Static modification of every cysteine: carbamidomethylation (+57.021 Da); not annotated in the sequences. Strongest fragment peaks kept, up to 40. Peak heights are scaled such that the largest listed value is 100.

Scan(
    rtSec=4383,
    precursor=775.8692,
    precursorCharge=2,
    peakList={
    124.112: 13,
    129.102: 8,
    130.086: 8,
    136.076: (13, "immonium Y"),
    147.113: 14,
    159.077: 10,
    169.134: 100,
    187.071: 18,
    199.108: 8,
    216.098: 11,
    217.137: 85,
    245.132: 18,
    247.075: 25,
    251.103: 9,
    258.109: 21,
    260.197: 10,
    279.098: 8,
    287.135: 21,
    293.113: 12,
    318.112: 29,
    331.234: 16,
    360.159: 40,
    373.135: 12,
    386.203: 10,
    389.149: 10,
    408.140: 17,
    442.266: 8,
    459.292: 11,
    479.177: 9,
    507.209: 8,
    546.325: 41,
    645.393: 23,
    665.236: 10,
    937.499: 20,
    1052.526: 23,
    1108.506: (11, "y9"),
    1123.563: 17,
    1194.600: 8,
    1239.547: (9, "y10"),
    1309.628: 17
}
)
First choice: IPTMGSYVYYSNR [60%]
Precursor neutral mass: 1549.724 Da

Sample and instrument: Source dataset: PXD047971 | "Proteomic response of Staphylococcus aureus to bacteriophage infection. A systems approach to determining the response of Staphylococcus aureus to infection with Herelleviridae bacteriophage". The sample material stems from Staphylococcus aureus. Recorded for this sample: strain: SA191REV (sequence type 239); material: cells; medium: LB. Digest: trypsin. Mass spectrometer used: Q Exactive HF.